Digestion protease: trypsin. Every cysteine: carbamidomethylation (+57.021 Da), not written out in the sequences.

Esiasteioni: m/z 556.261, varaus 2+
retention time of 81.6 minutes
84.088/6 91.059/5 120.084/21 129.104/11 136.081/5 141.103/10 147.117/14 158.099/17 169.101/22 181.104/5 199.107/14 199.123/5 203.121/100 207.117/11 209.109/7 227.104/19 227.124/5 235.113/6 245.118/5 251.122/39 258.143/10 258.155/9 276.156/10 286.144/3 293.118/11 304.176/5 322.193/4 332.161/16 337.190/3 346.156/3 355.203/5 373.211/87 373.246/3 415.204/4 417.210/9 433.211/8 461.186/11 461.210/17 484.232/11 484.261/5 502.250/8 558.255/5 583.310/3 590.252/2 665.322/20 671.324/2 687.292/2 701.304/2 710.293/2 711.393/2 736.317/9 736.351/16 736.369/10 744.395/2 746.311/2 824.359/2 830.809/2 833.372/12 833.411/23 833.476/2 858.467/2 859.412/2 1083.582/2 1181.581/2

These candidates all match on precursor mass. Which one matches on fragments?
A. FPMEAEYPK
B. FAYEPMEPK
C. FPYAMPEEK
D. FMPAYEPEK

Chosen: D (FMPAYEPEK). Matching b and y ions: 1 for A, 1 for B, 2 for C and 7 for D.

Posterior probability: 0.99
Annotated peaks: 120.084 imm. F, 129.104 y1-H2O+, 251.122 a2+, 258.143 y2-H2O+, 276.156 y2+, 332.161 int PAY, 355.203 y3-H2O+, 373.211 y3+, 417.210 y7++, 484.232 y4-H2O+, 502.250 y4+, 665.322 y5+, 736.351 y6+, 833.411 y7+